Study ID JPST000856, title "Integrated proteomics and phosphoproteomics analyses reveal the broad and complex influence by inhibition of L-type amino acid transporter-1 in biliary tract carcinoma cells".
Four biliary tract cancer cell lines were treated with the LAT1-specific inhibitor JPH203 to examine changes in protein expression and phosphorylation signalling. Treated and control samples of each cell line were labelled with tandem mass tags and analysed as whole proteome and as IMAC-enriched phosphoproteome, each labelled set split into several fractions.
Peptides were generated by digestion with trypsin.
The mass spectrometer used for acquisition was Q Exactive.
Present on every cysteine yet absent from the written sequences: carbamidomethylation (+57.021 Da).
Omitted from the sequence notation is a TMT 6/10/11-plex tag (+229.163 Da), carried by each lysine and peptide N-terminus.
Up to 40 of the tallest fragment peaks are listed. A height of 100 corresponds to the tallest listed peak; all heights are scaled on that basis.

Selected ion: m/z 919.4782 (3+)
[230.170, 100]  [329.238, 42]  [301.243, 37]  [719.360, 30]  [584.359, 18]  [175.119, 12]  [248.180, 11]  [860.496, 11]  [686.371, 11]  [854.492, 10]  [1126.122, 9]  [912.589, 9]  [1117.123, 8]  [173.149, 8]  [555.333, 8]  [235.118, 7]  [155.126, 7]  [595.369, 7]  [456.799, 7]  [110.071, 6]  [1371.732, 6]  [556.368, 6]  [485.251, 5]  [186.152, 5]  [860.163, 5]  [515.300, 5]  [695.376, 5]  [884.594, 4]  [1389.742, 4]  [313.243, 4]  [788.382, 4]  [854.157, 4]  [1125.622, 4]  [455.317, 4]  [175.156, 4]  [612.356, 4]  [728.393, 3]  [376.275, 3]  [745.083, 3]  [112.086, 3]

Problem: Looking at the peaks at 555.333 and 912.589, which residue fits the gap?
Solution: The residue mass of lysine (K) with a TMT 6/10/11-plex tag is 357.258, which matches the gap of 357.256.

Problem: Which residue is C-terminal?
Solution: Arginine (R).

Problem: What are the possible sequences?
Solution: VPEKPPT(+79.97)PKES(+79.97)PHFYR
How sure: 0.99

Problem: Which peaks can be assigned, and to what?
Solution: 175.119 is y(1)+ +R | 485.251 is y(3)+ +FY | 719.360 is y(5)+ +PH | 329.238 is b(1)+ +V | 555.333 is b(3)+ +PE | 912.589 is b(4)+ +K | 456.799 is b(4)++ | 788.382 is y(6)-H3PO4+ | 1371.732 is y(9)-H3PO4+ | 686.371 is y(9)-H3PO4++ | 595.369 is b(7)-H3PO4++ | 301.243 is a(1)+ | 884.594 is a(4)+ | 235.118 is int. PH | 455.317 is int. KP | 584.359 is int. PEK | 110.071 is imm. H | 112.086 is imm. R-NH3 | 230.170 is tag ion

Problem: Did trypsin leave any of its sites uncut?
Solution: Count: 1. Location: after K9.

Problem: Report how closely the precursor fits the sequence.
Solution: The m/z should be 919.4776 in theory, so the error is +0.7 ppm.

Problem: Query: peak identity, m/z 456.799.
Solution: The ion observed at m/z 456.799 is b(4)++. It represents the first 4 residues (VPEK), charge 2+.